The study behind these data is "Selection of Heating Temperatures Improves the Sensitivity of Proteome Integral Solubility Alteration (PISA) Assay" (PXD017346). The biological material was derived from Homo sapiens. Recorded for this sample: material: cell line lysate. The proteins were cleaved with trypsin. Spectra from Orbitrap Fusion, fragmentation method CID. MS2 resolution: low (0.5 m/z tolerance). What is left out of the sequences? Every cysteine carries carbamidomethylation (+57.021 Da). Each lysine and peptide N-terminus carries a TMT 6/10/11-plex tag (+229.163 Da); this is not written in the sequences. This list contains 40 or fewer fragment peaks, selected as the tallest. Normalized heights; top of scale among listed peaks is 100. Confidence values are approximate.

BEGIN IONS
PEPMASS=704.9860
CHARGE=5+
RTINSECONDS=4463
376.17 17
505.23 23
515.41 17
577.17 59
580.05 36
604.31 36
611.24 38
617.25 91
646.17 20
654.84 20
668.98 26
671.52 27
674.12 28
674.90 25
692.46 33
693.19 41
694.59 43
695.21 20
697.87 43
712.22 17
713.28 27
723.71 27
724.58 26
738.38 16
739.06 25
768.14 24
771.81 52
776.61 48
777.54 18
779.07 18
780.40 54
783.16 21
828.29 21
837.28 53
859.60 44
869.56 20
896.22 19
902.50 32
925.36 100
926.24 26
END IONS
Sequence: AIEQFQTENGVLLPSLQSALPFLDLHGTPR
Reliability: 90%
Also possible: none
Modifications: only the fixed ones | Monoisotopic mass: 3519.8929 Da | Precursor error: +0.2 ppm | Matched intensity: 24% | Bonds covered: 5 of 29 | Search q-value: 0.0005 | Precursor neutral mass: 3519.894 Da
Peak identities:
668.98 y12^2
925.36 y17^2
617.25 y17^3
654.84 y18^3
692.46 y19^3
671.52 b4
515.41 a3